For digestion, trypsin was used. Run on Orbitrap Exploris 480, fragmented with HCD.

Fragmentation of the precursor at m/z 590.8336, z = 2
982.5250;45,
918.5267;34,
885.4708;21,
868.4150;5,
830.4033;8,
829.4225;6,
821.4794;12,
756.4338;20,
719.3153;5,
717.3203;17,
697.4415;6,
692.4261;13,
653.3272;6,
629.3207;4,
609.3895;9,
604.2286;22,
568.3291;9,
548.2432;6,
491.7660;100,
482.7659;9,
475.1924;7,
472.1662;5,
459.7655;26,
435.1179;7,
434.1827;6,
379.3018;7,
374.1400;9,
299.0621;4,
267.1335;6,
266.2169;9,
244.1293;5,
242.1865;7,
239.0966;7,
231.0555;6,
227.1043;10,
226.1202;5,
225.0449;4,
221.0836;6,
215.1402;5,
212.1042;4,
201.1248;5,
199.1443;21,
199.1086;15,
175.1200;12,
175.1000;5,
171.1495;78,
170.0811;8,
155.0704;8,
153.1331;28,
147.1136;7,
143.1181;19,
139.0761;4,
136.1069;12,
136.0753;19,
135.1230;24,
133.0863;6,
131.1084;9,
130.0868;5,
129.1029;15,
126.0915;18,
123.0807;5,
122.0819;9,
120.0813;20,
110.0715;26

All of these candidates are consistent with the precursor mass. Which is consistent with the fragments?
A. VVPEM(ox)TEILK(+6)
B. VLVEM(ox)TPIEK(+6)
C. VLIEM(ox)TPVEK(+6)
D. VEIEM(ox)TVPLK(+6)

VVPEM(ox)TEILK(+6) (A). Match counts for b and y ions: 9 for A, 1 for B, 1 for C and 3 for D.

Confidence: 0.99
Explained peaks:
  135.1230 y1-H2O
  136.1069 y1-NH3
  153.1331 y1
  171.1495 a2
  199.1086 PE-CO internal
  199.1443 b2
  227.1043 PE internal
  266.2169 y2
  374.1400 PEM(ox) internal
  379.3018 y3
  459.7655 y8-CH4SO++
  491.7660 y8++
  604.2286 PEM(ox)TE internal
  609.3895 y5
  692.4261 y6-CH4SO
  756.4338 y6
  885.4708 y7
  918.5267 y8-CH4SO
  982.5250 y8